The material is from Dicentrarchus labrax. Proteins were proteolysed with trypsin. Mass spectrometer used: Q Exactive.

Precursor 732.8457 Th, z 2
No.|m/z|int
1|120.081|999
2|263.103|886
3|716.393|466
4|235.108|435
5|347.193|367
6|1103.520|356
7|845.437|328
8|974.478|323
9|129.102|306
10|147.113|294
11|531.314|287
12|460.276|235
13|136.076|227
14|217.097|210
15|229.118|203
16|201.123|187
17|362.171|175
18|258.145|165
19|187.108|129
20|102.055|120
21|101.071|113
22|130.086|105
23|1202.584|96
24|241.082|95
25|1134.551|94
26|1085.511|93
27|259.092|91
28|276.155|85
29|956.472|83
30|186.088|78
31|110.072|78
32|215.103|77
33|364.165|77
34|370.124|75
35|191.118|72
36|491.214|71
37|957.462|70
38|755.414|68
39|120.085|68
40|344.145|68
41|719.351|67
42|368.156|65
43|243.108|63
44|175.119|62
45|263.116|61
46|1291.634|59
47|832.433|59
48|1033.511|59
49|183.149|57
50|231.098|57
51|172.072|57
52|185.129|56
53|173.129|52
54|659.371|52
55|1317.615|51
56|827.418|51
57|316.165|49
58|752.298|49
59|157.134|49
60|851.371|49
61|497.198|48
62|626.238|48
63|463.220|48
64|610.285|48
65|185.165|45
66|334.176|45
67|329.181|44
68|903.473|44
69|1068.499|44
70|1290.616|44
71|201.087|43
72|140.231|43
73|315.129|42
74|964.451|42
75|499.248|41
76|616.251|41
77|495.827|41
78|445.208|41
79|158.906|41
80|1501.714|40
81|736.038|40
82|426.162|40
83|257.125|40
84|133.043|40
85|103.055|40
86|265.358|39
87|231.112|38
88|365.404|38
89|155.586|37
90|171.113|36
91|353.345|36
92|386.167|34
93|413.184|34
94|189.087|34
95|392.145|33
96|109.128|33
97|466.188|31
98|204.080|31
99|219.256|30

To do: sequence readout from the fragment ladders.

From precursor m/z 732.8457 and charge 2+, the neutral mass comes to 1463.677 Da.

y series, read from the C-terminus, starting from water plus a proton (19.018):
y1 147.113: +128.095 = K
y2 276.155: +129.042 = E
y3 347.193: +71.038 = A
y4 460.276: +113.083 = L/I
y5 531.314: +71.038 = A
y6 659.371: +128.057 = Q
y7 716.393: +57.022 = G
y8 845.437: +129.044 = E
y9 974.478: +129.041 = E
y10 1103.520: +129.042 = E
y11 1202.584: +99.064 = V
y12 1317.615: +115.031 = D
Whole peptide (MH+) minus the last y ion: 147.07 = F

b ladder as read from the N-terminus, with a proton (1.007) as the base:
b2 263.103: +262.096 = a gap that may be D + F, or M + M (this step gives no order)
b3 362.171: +99.068 = V
b4 491.214: +129.043 = E

The assignment is FDVEEEGQALAEK, and calculation gives its mass as 1463.678 Da. These steps cannot tell L from I.

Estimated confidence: secure, 99%
Fragment assignments:
- 120.081: F immonium
- 263.103: b2
- 716.393: y7
- 235.108: a2
- 347.193: y3
- 1103.520: y10
- 845.437: y8
- 974.478: y9
- 129.102: y1-H2O
- 147.113: y1
- 531.314: y5
- 460.276: y4
- 229.118: int. VE
- 201.123: int. VE-CO
- 362.171: b3
- 258.145: y2-H2O
- 187.108: int. DV-CO
- 102.055: E immonium
- 101.071: Q immonium
- 130.086: y1-NH3
- 1202.584: y11
- 241.082: int. EE-H2O
- 1085.511: y10-H2O
- 259.092: int. EE
- 276.155: y2
- 956.472: y9-H2O
- 186.088: int. GQ
- 215.103: int. DV
- 491.214: b4
- 344.145: int. DVE
- 231.098: int. EE-CO
- 185.129: int. AL
- 659.371: y6
- 1317.615: y12
- 827.418: y8-H2O
- 157.134: int. AL-CO
- 463.220: a4
- 334.176: a3
- 329.181: y3-H2O
- 201.087: int. AE
- 315.129: int. EGQ
- 257.125: int. GQA
- 386.167: int. EGQA